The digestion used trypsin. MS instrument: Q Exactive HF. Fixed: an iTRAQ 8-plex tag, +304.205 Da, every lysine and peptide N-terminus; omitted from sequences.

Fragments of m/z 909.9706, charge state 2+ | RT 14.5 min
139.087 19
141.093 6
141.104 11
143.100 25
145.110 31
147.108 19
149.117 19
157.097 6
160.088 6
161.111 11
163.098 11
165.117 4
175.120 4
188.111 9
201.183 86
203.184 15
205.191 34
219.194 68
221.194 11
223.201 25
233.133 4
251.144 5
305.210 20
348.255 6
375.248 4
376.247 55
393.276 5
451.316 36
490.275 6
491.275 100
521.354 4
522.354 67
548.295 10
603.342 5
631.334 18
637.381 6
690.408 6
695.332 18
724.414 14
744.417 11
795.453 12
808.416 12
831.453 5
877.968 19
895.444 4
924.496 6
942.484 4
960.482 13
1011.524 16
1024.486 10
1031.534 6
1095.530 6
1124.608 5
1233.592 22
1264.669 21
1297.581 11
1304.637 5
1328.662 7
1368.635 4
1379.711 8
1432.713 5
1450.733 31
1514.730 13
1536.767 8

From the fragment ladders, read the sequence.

Converting the precursor at m/z 909.9706 (2+) to neutral mass gives 1817.927 Da.

y series, read from the C-terminus, starting from water plus a proton (19.018):
y1 451.316: +432.298 = K(+304.21)
y2 522.354: +71.038 = A
y3 637.381: +115.027 = D
y4 724.414: +87.033 = S
y5 795.453: +71.039 = A
y6 924.496: +129.043 = E
y7 1011.524: +87.028 = S
y8 1124.608: +113.084 = L/I
y10 1328.662: +204.054 = tentatively C + T, or G + M(+15.99), order unknown
Going from the last y ion to the whole peptide (MH+): 490.27 = tentatively W, or A + D, or E + G, after taking off the terminal +304.21, order unknown

Reading from the N-terminal end, the b series starts at a proton (1.007):
b1 376.247: +375.240 = A with the terminal +304.21
b2 491.275: +115.028 = D
b3 548.295: +57.020 = G
b4 695.332: +147.037 = M(+15.99)
b5 808.416: +113.084 = L/I
b6 895.444: +87.028 = S
b7 1024.486: +129.042 = E
b8 1095.530: +71.044 = A
b10 1297.581: +202.051 = tentatively D + S, order unknown
b11 1368.635: +71.054 = A
The gap from the last b ion to the whole peptide (MH+, less water) is 432.29, which corresponds to K(+304.21)

The spectrum is assigned to ADGM(+15.99)ISEASDAK, calculated mass 1817.929 Da. Telling L from I takes more than these masses.

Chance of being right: 0.99
Identified fragments: whole tag (305.21), a1 (348.26), b1 (376.25), y1 (451.32), b2 (491.28), y2 (522.35), b3 (548.30), b4-CH4SO (631.33), y3 (637.38), b4 (695.33), y4 (724.41), b5-CH4SO (744.42), y5 (795.45), b5 (808.42), b6-CH4SO (831.45), precursor-CH4SO²⁺ (877.97), b6 (895.44), y6 (924.50), y7 (1011.52), b7 (1024.49), b8-CH4SO (1031.53), b8 (1095.53), y8 (1124.61), b10-CH4SO (1233.59), y10-CH4SO (1264.67), b10 (1297.58), y10 (1328.66), b11 (1368.64)